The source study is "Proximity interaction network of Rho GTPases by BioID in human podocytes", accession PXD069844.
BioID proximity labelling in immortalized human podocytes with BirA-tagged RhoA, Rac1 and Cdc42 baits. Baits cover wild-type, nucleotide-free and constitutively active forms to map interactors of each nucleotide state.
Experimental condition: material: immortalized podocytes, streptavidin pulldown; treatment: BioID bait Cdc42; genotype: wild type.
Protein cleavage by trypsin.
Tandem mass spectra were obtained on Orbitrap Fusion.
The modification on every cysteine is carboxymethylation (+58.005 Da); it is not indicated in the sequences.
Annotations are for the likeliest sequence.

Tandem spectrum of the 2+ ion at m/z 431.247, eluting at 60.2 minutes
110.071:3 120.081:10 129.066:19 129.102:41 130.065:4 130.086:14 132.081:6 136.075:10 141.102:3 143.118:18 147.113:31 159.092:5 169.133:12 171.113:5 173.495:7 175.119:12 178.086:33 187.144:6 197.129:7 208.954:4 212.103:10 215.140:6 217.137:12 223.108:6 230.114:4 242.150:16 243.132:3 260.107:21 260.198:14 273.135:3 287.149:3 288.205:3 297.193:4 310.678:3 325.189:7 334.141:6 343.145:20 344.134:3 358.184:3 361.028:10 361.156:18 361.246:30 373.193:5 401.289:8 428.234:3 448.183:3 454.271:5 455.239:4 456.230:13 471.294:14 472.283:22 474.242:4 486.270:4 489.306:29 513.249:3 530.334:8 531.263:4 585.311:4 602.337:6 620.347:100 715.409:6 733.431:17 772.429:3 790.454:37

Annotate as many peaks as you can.
y1 +K 147.11 | y2 +L 260.20 | y3 +T 361.25 | y4 +Q 489.31 | y6 +ML 733.43 | b2 +QM 260.11 | b3 +L 373.19 | y1-H2O 129.10 | y1-NH3 130.09 | y4-H2O 471.29 | y4-NH3 472.28 | internal-MLQT 474.24

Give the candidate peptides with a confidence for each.
QMLQTLK, 99%

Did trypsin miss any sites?
Zero.